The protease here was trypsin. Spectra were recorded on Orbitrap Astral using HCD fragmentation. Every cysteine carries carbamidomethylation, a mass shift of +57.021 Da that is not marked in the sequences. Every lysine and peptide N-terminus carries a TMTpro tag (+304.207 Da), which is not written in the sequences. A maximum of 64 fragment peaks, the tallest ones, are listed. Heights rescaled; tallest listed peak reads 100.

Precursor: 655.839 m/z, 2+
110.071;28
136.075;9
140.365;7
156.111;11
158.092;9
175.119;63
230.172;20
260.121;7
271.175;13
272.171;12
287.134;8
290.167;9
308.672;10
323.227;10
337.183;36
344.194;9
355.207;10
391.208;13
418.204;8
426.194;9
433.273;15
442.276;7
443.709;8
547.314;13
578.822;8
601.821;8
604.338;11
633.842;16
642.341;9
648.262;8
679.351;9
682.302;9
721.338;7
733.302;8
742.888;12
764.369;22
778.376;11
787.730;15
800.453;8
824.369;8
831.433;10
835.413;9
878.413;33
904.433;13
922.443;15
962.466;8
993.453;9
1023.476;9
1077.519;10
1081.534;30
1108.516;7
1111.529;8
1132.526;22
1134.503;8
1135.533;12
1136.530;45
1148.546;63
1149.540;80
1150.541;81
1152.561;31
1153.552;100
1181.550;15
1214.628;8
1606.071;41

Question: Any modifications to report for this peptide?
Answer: No, none to report.

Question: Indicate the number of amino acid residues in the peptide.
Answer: The peptide is 9 residues long.

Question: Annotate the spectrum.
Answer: y1 +R at 175.119; y6 at 604.338; y8 +NC at 878.413; b1 +Q at 433.273; b2 +N at 547.314; b4 +CG at 764.369; b5 +A at 835.413; b6 +S at 922.443; b7 +T at 1023.476; y1-NH3 at 158.092; y2-NH3 at 271.175; b6-H2O at 904.433; a3 at 679.351

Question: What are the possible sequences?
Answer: {"QNCGASTIR": "90%"}